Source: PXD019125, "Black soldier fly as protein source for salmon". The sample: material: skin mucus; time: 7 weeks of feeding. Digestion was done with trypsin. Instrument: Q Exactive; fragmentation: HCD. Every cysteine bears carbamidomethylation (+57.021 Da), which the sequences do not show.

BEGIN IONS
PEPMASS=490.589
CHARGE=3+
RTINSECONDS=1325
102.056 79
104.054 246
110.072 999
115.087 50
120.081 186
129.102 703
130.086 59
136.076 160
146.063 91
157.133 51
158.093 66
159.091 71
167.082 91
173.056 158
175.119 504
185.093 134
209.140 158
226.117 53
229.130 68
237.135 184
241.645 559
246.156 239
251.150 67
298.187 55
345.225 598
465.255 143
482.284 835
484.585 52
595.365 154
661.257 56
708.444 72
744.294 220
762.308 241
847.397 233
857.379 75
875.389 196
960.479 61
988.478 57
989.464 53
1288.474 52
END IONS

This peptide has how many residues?
The peptide is 12 residues long.

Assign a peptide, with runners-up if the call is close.
EMDRETLIHVAR
Match confidence: 0.99

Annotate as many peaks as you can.
a1: 102.056
immonium M: 104.054
immonium H: 110.072
y1-NH3: 158.093
y1: 175.119
internal HV-CO: 209.140
y2-NH3: 229.130
internal HV: 237.135
y4 2+: 241.645
y2: 246.156
internal IH: 251.150
y5 2+: 298.187
y3: 345.225
y4-NH3: 465.255
y4: 482.284
precursor-H2O 3+: 484.585
y5: 595.365
b5: 661.257
y6: 708.444
b6-H2O: 744.294
b6: 762.308
a7: 847.397
b7-H2O: 857.379
b7: 875.389
a8: 960.479
b8: 988.478

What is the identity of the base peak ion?
m/z 110.072 corresponds to immonium H, i.e. the immonium ion of histidine.

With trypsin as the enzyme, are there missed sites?
Total missed: 1 (after R4).

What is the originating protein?
T-complex protein 1 subunit zeta (LOC106612827, A0A1S3SZR0), residues 142 to 153; number of other genes with the same peptide: 1.

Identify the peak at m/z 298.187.
mz=298.187; ion=y5 2+; description=the last 5 residues (IHVAR), charge 2+